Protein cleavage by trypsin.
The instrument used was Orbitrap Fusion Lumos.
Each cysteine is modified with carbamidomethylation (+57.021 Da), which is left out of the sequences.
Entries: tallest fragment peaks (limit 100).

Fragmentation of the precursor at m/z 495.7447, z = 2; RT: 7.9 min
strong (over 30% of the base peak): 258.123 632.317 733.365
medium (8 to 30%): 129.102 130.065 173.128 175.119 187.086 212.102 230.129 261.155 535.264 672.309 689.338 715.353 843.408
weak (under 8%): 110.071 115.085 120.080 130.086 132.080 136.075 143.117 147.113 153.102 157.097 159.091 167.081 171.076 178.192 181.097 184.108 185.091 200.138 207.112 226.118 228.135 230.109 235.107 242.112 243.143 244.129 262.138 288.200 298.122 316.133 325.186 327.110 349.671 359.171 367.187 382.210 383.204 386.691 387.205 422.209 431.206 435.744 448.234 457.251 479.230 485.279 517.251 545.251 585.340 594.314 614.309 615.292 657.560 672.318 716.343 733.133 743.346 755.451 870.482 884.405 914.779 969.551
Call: AWTPSCLR (confidence 99%)
Modified residues: only the fixed ones
Molecular formula: C43H67N13O12S
Error: -0.4 ppm
Share of listed intensity explained: 52%
Backbone bonds with an ion: 6 of 7
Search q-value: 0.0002
Order not fixed by the main ion series: A1-W2
Peaks accounted for:
m/z 632.317: y5
m/z 733.365: y6
m/z 258.123: b2
m/z 715.353: y6-H2O
m/z 230.129: a2
m/z 535.264: y4
m/z 175.119: y1
m/z 159.091: imm(W)
m/z 359.171: b3
m/z 185.091: internal-PS
m/z 615.292: y5-NH3
m/z 448.234: y3
m/z 157.097: internal-PS-CO
m/z 367.187: y6++
m/z 431.206: y3-NH3
m/z 288.200: y2
m/z 716.343: y6-NH3
m/z 517.251: y4-H2O
m/z 167.081: internal-PS-H2O
m/z 614.309: y5-H2O